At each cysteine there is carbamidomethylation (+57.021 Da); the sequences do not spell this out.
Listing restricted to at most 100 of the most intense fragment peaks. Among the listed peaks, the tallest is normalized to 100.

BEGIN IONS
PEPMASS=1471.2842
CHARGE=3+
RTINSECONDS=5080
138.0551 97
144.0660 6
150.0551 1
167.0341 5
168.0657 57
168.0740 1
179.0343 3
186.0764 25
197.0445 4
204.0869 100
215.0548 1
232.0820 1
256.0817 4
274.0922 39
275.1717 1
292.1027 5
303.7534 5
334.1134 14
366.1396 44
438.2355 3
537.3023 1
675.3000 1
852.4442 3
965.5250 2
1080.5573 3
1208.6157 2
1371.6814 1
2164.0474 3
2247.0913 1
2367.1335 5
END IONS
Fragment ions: 275.1717 y(3) +GAK, 438.2355 y(4) +Y, 537.3023 y(5) +V, 852.4442 y(8) +SEV, 965.5250 y(9) +I, 1080.5573 y(10) +D, 1208.6157 y(11) +Q, 1371.6814 y(12) +Y, 675.3000 b(6)-NH3, 138.0551 oxonium HexNAc fragment, 144.0660 oxonium HexNAc fragment, 168.0657 oxonium HexNAc-2H2O, 186.0764 oxonium HexNAc-H2O, 204.0869 oxonium HexNAc, 274.0922 oxonium NeuAc-H2O, 292.1027 oxonium NeuAc, 366.1396 oxonium HexHexNAc, 2164.0474 Y0, 2367.1335 Y1
Best candidate: SITFN[+2245.7990]ETYQDISEVVYGAK via the M+2 peak - probable, 90%
Monoisotopic mass: 4408.8362 Da
Share of listed intensity explained: 91%
Order not shown by the fragments: S1-T7, S12-V14, G17-K19

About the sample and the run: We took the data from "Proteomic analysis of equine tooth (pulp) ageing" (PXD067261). Organism of origin: Equus caballus. Sample conditions: material: dental pulp of cheek tooth; extract: guanidine hydrochloride extract. Digest: trypsin. Run on Q Exactive HF.